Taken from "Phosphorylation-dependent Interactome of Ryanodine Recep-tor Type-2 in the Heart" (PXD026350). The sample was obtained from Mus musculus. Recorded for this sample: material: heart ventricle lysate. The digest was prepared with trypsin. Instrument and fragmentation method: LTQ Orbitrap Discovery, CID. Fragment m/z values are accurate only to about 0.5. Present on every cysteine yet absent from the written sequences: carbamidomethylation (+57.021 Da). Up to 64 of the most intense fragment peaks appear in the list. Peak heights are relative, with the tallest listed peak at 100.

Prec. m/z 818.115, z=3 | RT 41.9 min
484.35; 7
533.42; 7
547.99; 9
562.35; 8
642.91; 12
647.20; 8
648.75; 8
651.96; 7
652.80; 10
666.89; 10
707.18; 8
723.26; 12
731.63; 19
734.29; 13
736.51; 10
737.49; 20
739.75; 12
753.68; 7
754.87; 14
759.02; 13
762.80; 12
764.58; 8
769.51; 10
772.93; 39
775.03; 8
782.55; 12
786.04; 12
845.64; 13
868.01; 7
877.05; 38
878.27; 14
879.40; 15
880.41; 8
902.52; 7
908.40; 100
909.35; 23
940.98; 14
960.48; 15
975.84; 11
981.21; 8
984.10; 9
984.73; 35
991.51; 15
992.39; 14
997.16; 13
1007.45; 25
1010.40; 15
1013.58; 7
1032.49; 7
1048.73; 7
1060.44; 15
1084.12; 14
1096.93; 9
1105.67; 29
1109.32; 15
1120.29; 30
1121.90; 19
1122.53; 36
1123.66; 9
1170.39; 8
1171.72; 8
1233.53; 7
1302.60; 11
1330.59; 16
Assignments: 533.42 = y5, 908.40 = y8 +PYD, 1007.45 = y9 +V, 1233.53 = y11 +LL, 1330.59 = y12 +P, 734.29 = y13²⁺ +H, 877.05 = y17²⁺, 940.98 = y18²⁺ +K, 984.73 = y19²⁺ +S, 1105.67 = y21²⁺ +LE, 737.49 = y21³⁺, 1170.39 = y22²⁺ +E, 1122.53 = b11, 666.89 = b13²⁺ +PL, 723.26 = b14²⁺ +L, 772.93 = b15²⁺ +V, 960.48 = b18²⁺ +PYD, 868.01 = y17-H2O²⁺, 909.35 = y8+i, 1123.66 = b11+i
Proposed sequence: LELESKGGGNHPLLVPYDTLTAK (prob. 99%)
Theoretical neutral mass: 2451.3009 Da
Backbone bonds with an ion: 12 of 22
From protein: Ryanodine receptor 2 (Ryr2, E9Q401)
Protein's organism: Mus musculus
Measured neutral mass: 2451.323 Da
Residues the ladder does not order: L3-E4, G7-N10, P16-D18, T19-K23